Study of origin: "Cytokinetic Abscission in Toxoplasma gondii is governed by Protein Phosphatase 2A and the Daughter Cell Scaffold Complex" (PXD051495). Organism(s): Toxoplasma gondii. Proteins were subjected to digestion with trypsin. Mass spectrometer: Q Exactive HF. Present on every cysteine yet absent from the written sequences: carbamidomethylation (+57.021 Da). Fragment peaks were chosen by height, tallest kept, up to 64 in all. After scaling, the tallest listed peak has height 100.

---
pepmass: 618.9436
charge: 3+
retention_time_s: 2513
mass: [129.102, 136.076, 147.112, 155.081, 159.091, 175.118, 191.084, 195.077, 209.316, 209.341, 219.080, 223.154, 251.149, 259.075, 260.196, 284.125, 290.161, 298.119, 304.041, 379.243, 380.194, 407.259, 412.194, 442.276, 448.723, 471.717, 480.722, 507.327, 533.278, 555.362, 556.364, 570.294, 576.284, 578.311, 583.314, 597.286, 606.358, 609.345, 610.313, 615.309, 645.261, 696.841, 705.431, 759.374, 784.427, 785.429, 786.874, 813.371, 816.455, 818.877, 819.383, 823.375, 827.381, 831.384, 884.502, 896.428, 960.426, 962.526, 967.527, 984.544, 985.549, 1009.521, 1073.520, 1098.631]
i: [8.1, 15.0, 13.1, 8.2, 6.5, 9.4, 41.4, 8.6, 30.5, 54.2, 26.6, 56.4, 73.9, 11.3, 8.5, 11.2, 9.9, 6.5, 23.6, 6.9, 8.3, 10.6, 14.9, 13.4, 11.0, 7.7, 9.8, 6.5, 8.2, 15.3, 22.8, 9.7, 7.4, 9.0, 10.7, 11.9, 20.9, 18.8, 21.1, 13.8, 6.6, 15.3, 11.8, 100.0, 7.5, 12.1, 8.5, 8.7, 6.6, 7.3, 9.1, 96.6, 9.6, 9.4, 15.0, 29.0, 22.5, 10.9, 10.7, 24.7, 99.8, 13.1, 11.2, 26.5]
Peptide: M(+15.99)AEDYGVLHPEGM(+15.99)AFR
Chance of being right: 0.99
Modifications: oxidation on M1 and oxidation on M13 | Elemental formula: C80H119N21O26S2 | Calculated mass: 1853.8077 Da | Error: +0.7 ppm | Cleavages seen: 8 of 15 | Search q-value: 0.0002 | Source protein: Alkyl hydroperoxide reductase/ Thiol specific antioxidant/ Mal allergen, putative (TGME49_217890, A0A125YNG8) | Location: 111-126 | Measured neutral mass: 1853.809 Da | Residues whose order the peaks leave open: M1-A2, E3-D4, G6-V7, P10-E11, G12-F15
Fragment assignments:
m/z 759.374: y7-CH4SO
m/z 823.375: y7
m/z 191.084: a2
m/z 219.080: b2
m/z 960.426: y8
m/z 696.841: y12++
m/z 136.076: immonium Y
m/z 412.194: y7++
m/z 615.309: y11++
m/z 1009.521: y9-CH4SO
m/z 597.286: y5
m/z 1073.520: y9
m/z 284.125: b3-CH4SO
m/z 448.723: y8-CH4SO++
m/z 480.722: y8++
m/z 831.384: b8-CH4SO
m/z 175.118: y1
m/z 819.383: y14++ iso1
m/z 786.874: y14-CH4SO++
m/z 380.194: y7-CH4SO++
m/z 155.081: b2-CH4SO
m/z 471.717: y8-H2O++
m/z 818.877: y14++